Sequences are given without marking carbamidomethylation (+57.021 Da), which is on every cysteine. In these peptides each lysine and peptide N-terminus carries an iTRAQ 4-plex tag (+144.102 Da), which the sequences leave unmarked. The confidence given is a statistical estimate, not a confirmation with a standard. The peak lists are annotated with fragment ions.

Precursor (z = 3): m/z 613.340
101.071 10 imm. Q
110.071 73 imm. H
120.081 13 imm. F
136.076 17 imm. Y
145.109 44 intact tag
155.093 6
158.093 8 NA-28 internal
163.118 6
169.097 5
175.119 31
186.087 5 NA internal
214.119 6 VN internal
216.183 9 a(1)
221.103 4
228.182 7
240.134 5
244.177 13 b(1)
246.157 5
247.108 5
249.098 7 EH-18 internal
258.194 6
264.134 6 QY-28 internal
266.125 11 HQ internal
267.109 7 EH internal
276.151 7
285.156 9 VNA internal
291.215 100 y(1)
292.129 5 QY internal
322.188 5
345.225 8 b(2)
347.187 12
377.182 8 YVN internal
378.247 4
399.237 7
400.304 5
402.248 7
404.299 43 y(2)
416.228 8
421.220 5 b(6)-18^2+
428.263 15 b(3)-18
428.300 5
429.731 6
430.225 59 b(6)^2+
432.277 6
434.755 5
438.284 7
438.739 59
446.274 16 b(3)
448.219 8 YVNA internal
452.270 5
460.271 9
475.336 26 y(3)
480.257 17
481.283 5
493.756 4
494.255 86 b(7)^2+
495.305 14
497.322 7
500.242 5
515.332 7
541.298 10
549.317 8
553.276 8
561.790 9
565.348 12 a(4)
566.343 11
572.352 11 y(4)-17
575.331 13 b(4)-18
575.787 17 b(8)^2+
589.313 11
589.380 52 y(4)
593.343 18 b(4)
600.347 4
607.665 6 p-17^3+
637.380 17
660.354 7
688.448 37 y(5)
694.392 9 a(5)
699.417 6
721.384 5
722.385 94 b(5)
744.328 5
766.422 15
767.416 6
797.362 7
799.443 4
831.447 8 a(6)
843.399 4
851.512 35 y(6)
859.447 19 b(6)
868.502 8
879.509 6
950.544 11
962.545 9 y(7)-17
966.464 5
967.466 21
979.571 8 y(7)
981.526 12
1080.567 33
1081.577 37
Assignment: VTTFEHQYVNAIK
Reliability: 99%
Also possible: none close
Explained intensity: 63% | Bond coverage: 12 of 12 | Protein match: Guanine nucleotide-binding protein subunit alpha-11 (Gna11, P21278) | Position in protein: 121-133 | Residues whose order the peaks leave open: none

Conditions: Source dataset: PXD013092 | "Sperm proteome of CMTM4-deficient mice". Species sampled: Mus musculus. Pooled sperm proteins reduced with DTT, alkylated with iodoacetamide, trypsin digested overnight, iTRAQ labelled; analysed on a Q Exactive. Experimental condition: material: sperm; itraq mix: Cmtm4 knockout and wild type. Cleaved with trypsin. Mass spectrometer: Q Exactive.